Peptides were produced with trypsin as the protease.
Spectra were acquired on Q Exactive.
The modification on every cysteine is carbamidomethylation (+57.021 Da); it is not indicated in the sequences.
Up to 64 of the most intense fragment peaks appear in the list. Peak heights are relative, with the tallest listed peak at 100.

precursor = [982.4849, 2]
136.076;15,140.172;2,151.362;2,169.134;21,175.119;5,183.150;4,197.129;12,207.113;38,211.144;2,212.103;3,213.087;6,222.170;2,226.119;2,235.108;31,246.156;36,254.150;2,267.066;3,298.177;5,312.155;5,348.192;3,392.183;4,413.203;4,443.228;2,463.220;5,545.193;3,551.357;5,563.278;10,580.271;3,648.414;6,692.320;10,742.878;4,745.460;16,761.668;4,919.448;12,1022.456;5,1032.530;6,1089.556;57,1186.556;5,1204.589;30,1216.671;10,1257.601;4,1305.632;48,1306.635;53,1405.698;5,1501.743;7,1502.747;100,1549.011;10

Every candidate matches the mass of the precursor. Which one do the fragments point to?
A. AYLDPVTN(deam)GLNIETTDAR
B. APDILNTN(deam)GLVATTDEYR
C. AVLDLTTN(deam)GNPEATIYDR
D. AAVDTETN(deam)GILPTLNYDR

A, sequence AYLDPVTN(deam)GLNIETTDAR.

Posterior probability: 0.99
Matched peaks: 136.076 imm. Y; 169.134 internal PV-CO; 175.119 y1+; 197.129 internal PV; 207.113 a2+; 213.087 internal DP; 235.108 b2+; 246.156 y2+; 298.177 internal PVT; 312.155 internal DPV; 348.192 b3+; 392.183 internal YLD; 413.203 internal DPVT; 463.220 b4+; 563.278 y5+; 692.320 y6+; 919.448 y8+; 1032.530 y9+; 1089.556 y10+; 1204.589 y11+; 1305.632 y12+; 1306.635 y12+ isotope; 1501.743 y14+; 1502.747 b14+